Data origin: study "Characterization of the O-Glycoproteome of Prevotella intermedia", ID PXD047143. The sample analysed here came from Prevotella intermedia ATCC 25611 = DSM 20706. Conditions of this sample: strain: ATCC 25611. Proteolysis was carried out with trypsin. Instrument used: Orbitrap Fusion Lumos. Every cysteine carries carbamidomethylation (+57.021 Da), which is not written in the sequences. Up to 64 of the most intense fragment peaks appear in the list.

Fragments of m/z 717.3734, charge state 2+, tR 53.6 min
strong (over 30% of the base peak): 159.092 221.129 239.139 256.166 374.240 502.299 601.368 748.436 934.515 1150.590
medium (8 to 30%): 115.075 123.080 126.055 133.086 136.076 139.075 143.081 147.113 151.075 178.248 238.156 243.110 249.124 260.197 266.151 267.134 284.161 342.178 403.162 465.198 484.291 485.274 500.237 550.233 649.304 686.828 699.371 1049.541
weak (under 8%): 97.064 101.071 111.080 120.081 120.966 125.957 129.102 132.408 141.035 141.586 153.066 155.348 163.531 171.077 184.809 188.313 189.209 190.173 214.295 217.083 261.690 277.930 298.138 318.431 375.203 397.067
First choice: [+42.0106]-QITDWFVQNLK
Confidence: 85%
Monoisotopic mass: 1432.7351 Da
Precursor error: -2.0 ppm
Share of listed intensity explained: 63%
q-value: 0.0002
Measured neutral mass: 1432.732 Da
Peak labels: y1 (147.113), y2 (260.197), y3 (374.240), y4 (502.299), y5 (601.368), y6 (748.436), y7 (934.515), y8 (1049.541), y9 (1150.590), b1 (171.077), b2 (284.161), b4 (500.237), y1-18 (129.102), y4-18 (484.291), y4-17 (485.274), b2-18 (266.151), b2-17 (267.134), a1 (143.081), a2 (256.166), internal TD (217.083), internal QN (243.110), internal VQN (342.178), internal FVQ (375.203), internal TDW (403.162), internal TDWF (550.233), Imm-Q (101.071), Imm-F (120.081), Imm-W (159.092)